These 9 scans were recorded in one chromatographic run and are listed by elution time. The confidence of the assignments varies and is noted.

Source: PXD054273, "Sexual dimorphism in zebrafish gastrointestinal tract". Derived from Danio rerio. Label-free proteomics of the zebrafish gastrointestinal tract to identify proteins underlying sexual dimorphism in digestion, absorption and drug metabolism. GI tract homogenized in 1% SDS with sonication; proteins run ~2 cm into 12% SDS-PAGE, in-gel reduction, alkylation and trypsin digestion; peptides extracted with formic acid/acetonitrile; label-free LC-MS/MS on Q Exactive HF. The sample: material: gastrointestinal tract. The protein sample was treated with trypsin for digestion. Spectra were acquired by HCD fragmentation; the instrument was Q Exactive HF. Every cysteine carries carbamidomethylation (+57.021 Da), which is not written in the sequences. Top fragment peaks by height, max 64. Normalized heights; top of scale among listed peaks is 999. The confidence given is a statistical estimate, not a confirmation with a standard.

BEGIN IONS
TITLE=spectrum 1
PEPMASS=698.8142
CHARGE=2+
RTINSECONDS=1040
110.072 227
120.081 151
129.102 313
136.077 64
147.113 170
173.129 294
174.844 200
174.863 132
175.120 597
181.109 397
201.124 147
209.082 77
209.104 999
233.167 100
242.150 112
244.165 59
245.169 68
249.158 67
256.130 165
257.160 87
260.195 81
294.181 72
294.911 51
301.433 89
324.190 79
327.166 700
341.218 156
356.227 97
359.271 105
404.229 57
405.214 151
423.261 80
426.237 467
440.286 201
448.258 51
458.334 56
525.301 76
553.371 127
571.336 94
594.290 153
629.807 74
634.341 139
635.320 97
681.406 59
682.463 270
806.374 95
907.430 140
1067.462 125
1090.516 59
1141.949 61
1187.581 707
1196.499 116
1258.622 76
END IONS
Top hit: SIECTGNTEVMR [high]
Mass error: +1.1 ppm
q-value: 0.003
Residues whose order the peaks leave open: S1-I2, G6-N7, T8-M11
Interpreted peaks: 175.12 (y1); 173.13 (a2); 201.12 (b2); 907.43 (y8); 1067.46 (y9); 1196.50 (y10); 635.32 (y5); 806.37 (y7)

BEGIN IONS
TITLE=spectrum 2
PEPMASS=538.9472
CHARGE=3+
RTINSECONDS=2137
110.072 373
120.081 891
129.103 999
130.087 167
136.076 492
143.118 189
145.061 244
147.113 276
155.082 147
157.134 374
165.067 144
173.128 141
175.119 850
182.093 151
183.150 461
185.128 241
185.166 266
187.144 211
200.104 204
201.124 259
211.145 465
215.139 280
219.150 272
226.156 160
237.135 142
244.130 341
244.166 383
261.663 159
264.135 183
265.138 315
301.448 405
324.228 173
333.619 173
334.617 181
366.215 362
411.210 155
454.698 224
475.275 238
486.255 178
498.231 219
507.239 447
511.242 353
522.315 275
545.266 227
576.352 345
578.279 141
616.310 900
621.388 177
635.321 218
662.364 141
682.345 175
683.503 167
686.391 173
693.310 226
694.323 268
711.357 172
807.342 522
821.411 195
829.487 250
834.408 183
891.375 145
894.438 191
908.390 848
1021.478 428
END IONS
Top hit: QAALPLLTNDDCKR [high]
Mass error: +0.1 ppm
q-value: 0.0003
Residues whose order the peaks leave open: Q1-A2, A3-L4, P5-L6, N9-D10, D11-K13
Interpreted peaks: 616.31 (y10(2+)); 175.12 (y1); 908.39 (y7); 807.34 (y6); 1021.48 (y8); 366.22 (b4-H2O); 511.24 (y8(2+)); 576.35 (b6-H2O); 454.70 (y7(2+)); 200.10 (b2); 324.23 (internal-LPL); 182.09 (b2-H2O); 891.38 (y7-NH3); 578.28 (y4)

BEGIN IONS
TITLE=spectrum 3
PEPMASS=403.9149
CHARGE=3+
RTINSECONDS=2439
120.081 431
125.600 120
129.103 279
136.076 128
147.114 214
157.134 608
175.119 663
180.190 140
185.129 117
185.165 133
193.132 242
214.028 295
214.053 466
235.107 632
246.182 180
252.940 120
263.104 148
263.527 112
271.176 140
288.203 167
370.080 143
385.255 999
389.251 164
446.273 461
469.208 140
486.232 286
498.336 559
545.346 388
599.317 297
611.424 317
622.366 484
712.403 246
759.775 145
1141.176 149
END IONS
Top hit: KDNQLLLPLR [high]
Mass error: -1.0 ppm
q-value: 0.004
Residues whose order the peaks leave open: K1-Q4
Interpreted peaks: 385.26 (y3); 175.12 (y1); 235.11 (b4-NH3(2+)); 498.34 (y4); 611.42 (y5); 599.32 (b5); 486.23 (b4); 712.40 (b6); 193.13 (y3(2+)); 288.20 (y2); 469.21 (b4-NH3); 271.18 (y2-NH3)

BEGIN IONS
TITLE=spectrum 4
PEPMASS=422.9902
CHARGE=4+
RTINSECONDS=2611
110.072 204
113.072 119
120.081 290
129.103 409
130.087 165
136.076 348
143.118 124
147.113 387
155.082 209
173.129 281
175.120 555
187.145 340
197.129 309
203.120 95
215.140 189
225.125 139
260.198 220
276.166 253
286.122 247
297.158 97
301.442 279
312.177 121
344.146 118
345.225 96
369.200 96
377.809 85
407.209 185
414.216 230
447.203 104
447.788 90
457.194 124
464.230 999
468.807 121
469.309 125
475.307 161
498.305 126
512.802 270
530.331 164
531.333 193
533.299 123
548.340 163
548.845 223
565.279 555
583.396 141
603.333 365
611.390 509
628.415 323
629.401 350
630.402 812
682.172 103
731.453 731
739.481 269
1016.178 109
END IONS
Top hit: IRDLLKPGMVTGMTR as its M+1 isotope [high]
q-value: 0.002
Residues whose order the peaks leave open: I1-L4, P7-M9
Interpreted peaks: 464.23 (y4); 175.12 (y1); 565.28 (y5); 611.39 (b5); 512.80 (b9(2+)); 739.48 (b6); 276.17 (y2); 286.12 (internal-PGM); 414.22 (internal-KPGM); 407.21 (y3); 583.40 (a5); 498.31 (b4); 447.20 (y4-NH3)

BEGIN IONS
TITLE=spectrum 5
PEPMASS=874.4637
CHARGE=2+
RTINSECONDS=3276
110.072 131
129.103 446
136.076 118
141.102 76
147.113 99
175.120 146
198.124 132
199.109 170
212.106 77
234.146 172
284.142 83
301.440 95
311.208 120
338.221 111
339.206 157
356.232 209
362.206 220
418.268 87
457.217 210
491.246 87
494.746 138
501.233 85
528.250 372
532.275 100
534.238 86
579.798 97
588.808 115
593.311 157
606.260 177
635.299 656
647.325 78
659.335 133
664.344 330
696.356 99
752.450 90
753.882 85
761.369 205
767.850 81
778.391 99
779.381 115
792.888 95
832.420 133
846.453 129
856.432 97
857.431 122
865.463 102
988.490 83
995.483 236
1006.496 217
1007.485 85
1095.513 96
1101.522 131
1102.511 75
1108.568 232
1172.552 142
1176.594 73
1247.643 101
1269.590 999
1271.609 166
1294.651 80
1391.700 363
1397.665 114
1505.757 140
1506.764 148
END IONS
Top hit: KINPWLYNNLEGASK as its M+1 isotope [high]
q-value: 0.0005
Residues whose order the peaks leave open: K1-I2, N8-L10, G12-A13
Interpreted peaks: 129.10 (y1-H2O); 1391.70 (y12); 995.48 (y9); 1108.57 (y10); 362.21 (y4); 356.23 (b3); 234.15 (y2); 339.21 (b3-NH3); 1506.76 (y13+i); 1505.76 (y13); 832.42 (y8); 136.08 (immonium Y); 338.22 (b3-H2O); 865.46 (prec-NH3(2+)); 147.11 (y1); 696.36 (y12(2+)); 752.45 (b6); 491.25 (y5); 1294.65 (y11)

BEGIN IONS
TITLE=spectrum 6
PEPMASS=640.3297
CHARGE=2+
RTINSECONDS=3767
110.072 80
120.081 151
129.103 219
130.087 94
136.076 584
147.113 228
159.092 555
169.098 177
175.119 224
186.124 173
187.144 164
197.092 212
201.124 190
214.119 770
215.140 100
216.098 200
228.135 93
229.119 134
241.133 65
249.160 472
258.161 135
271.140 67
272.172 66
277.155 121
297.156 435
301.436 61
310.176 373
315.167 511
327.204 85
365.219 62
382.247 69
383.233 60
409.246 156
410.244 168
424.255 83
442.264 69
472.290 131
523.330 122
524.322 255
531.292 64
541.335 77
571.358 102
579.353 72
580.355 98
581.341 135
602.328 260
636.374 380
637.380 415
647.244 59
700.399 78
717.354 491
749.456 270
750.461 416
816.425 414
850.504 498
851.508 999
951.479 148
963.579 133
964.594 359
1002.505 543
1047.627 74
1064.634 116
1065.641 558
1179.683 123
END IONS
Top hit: LYWVDAQLDR as its M+1 isotope [high]
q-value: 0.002
Residues whose order the peaks leave open: L1-Y2, Q7-D9
Interpreted peaks: 136.08 (immonium Y); 159.09 (immonium W); 1002.51 (y8); 717.35 (y6); 249.16 (a2); 816.43 (y7); 602.33 (y5); 175.12 (y1); 277.16 (b2); 531.29 (y4)

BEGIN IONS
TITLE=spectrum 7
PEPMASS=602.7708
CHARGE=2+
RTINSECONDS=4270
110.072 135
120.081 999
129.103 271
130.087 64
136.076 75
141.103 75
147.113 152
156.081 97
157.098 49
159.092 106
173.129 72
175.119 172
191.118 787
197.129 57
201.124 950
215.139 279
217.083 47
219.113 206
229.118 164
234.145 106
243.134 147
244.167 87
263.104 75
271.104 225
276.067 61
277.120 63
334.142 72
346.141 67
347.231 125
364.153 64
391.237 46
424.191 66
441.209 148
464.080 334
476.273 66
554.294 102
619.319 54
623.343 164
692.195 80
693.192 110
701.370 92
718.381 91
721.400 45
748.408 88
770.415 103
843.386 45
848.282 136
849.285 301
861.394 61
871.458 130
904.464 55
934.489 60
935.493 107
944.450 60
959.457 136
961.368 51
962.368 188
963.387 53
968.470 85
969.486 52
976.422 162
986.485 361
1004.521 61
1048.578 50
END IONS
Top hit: DIDCFLGLHD [fairly high]
Mass error: +3.3 ppm
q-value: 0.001
Residues whose order the peaks leave open: D1-I2, C4-F5, G7-L8, H9-D10
Interpreted peaks: 120.08 (immonium F); 201.12 (a2); 271.10 (y2); 229.12 (b2); 976.42 (y8); 441.21 (y4); 110.07 (immonium H); 554.29 (y5); 861.39 (y7); 843.39 (y7-H2O)

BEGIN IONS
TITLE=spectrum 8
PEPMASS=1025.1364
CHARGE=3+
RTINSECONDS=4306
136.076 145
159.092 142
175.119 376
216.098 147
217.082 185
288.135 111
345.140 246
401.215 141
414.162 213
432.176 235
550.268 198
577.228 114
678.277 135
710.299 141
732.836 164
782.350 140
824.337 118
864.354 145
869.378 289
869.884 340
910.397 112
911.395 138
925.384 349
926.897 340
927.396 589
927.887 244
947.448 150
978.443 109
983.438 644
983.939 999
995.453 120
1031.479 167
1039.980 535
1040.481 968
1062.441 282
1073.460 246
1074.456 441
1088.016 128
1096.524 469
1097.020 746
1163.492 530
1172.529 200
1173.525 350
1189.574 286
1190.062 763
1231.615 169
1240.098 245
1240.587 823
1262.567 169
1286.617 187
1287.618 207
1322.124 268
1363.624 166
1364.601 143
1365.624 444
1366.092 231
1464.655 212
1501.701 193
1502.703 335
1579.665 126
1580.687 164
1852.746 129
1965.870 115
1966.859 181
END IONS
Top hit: TDQSYTWLILDSADTTVTHTNCPYDR [medium]
Interpreted peaks: 983.94 (y17(2+)+i); 1040.48 (y18(2+)+i); 1097.02 (y19(2+)+i); 983.44 (y17(2+)); 927.40 (y16(2+)+i); 1039.98 (y18(2+)); 1163.49 (y9); 1096.52 (y19(2+)); 175.12 (y1); 925.38 (y7); 869.88 (y15(2+)+i); 926.90 (y16(2+)); 869.38 (y15(2+)); 1189.57 (y20(2+)); 1062.44 (y8); 345.14 (b3); 1240.10 (y21(2+)); 432.18 (b4); 414.16 (b4-H2O); 1464.66 (y12); 550.27 (y4); 217.08 (b2); 1966.86 (y17+i); 1262.57 (y10); 1031.48 (y18-NH3(2+)); 1363.62 (y11); 732.84 (y12(2+)); 216.10 (internal-QS); 864.35 (b7-H2O); 136.08 (immonium Y); 159.09 (immonium W); 710.30 (y5); 678.28 (b6-H2O); 1088.02 (y19-NH3(2+)); 1579.67 (y13); 995.45 (b8); 824.34 (y6); 1965.87 (y17); 577.23 (b5-H2O); 288.14 (internal-TW)

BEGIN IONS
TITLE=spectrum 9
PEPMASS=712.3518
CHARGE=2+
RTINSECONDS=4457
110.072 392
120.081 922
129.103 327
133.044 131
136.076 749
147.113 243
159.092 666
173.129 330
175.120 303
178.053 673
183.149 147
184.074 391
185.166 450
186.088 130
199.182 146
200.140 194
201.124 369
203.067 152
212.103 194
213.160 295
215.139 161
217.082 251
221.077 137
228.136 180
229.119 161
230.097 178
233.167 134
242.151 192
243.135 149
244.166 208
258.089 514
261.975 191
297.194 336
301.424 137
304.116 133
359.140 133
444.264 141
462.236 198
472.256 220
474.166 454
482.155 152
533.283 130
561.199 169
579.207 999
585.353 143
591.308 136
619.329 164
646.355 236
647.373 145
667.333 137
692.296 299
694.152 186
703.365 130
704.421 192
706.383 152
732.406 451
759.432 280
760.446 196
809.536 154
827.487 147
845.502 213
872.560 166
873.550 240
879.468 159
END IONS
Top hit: GPGIFFIIPCTDS [medium] / GPGLFFILPCTDS [very low]
Mass alone cannot separate the I and L versions.
Interpreted peaks for the leading candidate: 579.21 (y5); 120.08 (immonium F); 474.17 (internal-PCTD); 732.41 (b7); 692.30 (y6); 472.26 (b5); 845.50 (b8); 212.10 (b3); 561.20 (y5-H2O); 619.33 (b6); 203.07 (y2-H2O); 482.16 (y4); 827.49 (b8-H2O); 444.26 (a5); 221.08 (y2); 359.14 (internal-PCT); 304.12 (y3-H2O); 133.04 (immonium C(cam))